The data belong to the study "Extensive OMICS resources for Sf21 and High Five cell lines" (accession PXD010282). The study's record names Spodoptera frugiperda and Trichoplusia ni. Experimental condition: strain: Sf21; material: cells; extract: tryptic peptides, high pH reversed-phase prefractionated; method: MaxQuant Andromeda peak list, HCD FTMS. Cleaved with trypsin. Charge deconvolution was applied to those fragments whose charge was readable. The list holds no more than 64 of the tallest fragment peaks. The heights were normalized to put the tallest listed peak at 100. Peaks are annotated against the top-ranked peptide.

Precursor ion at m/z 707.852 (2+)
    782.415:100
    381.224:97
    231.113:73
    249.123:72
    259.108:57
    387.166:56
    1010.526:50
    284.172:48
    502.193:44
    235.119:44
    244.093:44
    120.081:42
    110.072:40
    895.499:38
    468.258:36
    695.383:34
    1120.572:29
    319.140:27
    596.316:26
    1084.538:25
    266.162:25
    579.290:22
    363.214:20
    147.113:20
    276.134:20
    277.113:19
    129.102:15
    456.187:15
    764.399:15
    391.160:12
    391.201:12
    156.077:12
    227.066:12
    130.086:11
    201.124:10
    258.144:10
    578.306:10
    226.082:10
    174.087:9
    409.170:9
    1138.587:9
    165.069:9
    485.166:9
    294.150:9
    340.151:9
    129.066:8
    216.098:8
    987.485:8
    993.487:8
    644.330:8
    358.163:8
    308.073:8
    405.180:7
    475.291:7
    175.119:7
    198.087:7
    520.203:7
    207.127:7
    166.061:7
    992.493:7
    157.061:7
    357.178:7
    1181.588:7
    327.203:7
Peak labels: y1+ +K (147.113); y2+ +H (284.172); y3+ +P (381.224); y4+ +S (468.258); y5+ +Q (596.316); y6+ +V (695.383); y7+ +S (782.415); y8+ +L (895.499); y9+ +D (1010.526); y10+ +Q (1138.587); b3+ +EFQ (405.180); b4+ +D (520.203); y1-H2O+ (129.102); y1-NH3+ (130.086); y2-H2O+ (266.162); y3-H2O+ (363.214); y5-H2O+ (578.306); y5-NH3+ (579.290); y7-H2O+ (764.399); y10-H2O+ (1120.572); b2-H2O+ (259.108); b3-H2O+ (387.166); b4-H2O+ (502.193); a2+ (249.123); int QS-H2O (198.087); int LS (201.124); int QS (216.098); int PH (235.119); int QD (244.093); int FQ (276.134); int QDL (357.178); int FQD (391.160); immonium H (110.072); immonium F (120.081)
Putative IDs:
* EFQDLSVQSPHK	99%
Formula: C62H95N17O21; Precursor neutral mass: 1413.689 Da